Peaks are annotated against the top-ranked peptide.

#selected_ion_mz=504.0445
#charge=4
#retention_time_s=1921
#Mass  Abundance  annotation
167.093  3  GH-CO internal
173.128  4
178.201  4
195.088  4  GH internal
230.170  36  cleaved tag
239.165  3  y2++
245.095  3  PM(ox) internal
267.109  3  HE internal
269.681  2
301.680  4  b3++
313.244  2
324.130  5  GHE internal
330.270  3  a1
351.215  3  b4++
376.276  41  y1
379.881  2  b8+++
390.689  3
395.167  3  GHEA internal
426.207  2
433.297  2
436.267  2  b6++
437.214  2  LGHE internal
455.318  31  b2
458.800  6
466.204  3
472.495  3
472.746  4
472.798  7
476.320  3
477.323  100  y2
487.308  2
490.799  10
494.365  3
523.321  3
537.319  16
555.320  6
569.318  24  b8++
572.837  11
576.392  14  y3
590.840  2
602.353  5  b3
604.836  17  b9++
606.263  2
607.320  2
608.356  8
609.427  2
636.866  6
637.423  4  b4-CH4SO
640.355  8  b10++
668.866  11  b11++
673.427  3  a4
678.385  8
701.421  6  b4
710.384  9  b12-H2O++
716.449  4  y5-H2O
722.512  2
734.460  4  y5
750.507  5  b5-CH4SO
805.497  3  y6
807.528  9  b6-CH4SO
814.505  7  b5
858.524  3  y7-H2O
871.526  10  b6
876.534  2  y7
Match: K(tmt)PM(ox)VLGHEAAGTVTK(tmt)
Estimated probability: 95%
PTMs: a TMT 6/10/11-plex tag on K1, oxidation on M3 and a TMT 6/10/11-plex tag on K15 | Chemical formula: C83[13C]8H155N21[15N]2O25S | Monoisotopic mass: 2012.1494 Da | Precursor mass error: -0.3 ppm | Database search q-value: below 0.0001 | Protein match: Sorbitol dehydrogenase (Sord, Q64442) | Stretches of unproven order: K1-P2, H7-E8

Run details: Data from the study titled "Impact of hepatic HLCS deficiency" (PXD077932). The sample was prepared from Mus musculus. Recorded for this sample: run type: fraction series; material: liver; genotype: Hlcs floxed; time: 24 h fasted; tmt mix: eGFP-injected control and iCre-injected Hlcs liver knockout; fraction: 3. Proteins were digested with trypsin. Spectra were acquired by HCD fragmentation; the instrument was Orbitrap Fusion Lumos.